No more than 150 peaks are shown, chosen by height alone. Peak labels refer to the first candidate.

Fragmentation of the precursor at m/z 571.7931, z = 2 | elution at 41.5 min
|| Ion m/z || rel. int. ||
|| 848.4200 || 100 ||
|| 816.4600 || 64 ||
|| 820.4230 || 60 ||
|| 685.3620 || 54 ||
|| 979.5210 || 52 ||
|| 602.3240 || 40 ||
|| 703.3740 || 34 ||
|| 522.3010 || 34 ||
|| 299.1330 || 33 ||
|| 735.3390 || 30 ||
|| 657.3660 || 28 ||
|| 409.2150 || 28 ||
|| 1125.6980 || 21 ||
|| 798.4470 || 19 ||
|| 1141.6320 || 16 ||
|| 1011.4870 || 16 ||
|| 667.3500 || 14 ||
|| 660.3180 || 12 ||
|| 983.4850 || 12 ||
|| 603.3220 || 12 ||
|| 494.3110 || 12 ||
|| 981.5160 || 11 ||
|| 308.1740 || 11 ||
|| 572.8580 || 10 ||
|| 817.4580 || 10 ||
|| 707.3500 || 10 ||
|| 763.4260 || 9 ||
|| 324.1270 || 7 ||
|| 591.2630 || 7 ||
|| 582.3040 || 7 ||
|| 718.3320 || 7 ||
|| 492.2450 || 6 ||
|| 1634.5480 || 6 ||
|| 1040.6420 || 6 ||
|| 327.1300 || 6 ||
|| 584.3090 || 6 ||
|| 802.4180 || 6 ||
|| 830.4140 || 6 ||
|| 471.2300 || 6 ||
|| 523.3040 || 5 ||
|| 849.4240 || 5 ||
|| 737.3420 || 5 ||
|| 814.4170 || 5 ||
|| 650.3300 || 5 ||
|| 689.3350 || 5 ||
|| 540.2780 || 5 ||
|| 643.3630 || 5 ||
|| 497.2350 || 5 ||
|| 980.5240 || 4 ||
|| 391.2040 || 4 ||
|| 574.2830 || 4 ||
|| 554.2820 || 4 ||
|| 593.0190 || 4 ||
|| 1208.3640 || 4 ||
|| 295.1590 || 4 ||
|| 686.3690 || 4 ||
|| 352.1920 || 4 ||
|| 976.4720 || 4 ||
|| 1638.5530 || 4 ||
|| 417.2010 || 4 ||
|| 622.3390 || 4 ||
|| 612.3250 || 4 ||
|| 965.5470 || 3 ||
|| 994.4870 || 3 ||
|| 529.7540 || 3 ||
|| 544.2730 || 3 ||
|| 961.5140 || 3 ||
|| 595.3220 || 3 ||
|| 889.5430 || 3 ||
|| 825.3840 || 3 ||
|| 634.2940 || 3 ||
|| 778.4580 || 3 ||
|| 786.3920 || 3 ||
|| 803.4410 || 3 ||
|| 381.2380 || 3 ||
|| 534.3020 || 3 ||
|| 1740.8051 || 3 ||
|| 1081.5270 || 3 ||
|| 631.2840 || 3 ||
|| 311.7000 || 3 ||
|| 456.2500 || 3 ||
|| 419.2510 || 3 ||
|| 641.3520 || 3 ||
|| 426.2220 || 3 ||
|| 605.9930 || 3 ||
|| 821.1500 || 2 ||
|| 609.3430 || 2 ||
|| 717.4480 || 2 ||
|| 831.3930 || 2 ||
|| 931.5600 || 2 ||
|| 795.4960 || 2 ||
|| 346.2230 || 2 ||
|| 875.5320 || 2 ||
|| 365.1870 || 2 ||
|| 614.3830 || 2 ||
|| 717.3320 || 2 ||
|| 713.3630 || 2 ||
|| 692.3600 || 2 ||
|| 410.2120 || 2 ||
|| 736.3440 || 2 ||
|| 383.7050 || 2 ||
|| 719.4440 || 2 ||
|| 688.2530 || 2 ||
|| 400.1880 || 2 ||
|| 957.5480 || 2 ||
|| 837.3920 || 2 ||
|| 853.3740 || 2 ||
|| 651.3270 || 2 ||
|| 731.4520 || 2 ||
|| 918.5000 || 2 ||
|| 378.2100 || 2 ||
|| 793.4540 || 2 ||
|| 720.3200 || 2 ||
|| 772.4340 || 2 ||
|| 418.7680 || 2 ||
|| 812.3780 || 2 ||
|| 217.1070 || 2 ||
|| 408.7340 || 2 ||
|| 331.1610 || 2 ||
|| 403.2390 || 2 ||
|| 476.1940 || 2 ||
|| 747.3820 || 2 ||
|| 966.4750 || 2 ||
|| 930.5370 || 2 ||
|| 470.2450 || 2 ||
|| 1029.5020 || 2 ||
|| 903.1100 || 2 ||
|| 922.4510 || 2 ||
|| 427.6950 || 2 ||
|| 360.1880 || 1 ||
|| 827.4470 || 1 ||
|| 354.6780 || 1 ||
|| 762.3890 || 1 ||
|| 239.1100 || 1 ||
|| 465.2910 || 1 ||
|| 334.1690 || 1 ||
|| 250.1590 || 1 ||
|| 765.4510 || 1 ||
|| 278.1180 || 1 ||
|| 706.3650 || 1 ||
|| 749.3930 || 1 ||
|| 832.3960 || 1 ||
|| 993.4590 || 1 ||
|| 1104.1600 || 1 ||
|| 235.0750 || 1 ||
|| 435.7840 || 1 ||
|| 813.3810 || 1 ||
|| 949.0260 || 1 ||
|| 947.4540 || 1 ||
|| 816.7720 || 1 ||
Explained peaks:
239.1100	internal-TH
295.1590	y2
299.1330	a2
308.1740	internal-HGL
327.1300	b2
334.1690	internal-GLY
352.1920	y6++
408.7340	y7++
409.2150	internal-LTHG
410.2120	internal-LTHG isotope
471.2300	internal-HGLY
497.2350	b8-H2O++
602.3240	y5
603.3220	y5 isotope
660.3180	b5-H2O
685.3620	y6-H2O
686.3690	y6-H2O isotope
703.3740	y6
707.3500	a6
717.3320	b6-H2O
735.3390	b6
736.3440	b6 isotope
798.4470	y7-H2O
816.4600	y7
817.4580	y7 isotope
820.4230	a7
830.4140	b7-H2O
848.4200	b7
849.4240	b7 isotope
961.5140	y8-H2O
979.5210	y8
980.5240	y8 isotope
983.4850	a8
993.4590	b8-H2O
1011.4870	b8
Suggested sequence: YYLTHGLYL
Estimated probability: 99%
Not ruled out: none in contention
Modifications: none; Calculated mass: 1141.5808 Da; Precursor error: -8.0 ppm; Bond coverage: 7 of 8; Protein: GPI-anchor transamidase component PIGU (PIGU, Q9H490); Taxon: Homo sapiens; Order not fixed by the main ion series: H5-G6

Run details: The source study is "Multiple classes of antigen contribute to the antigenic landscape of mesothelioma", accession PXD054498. The specimen is from Homo sapiens. Conditions of this sample: material: pleural effusion cells; clinical group: epithelioid malignant pleural mesothelioma; extract: HLA class I peptides (W6/32 immunoprecipitation). Sample preparation did not include digestion with a protease. What were the spectra measured on? Bruker Daltonics timsTOF series.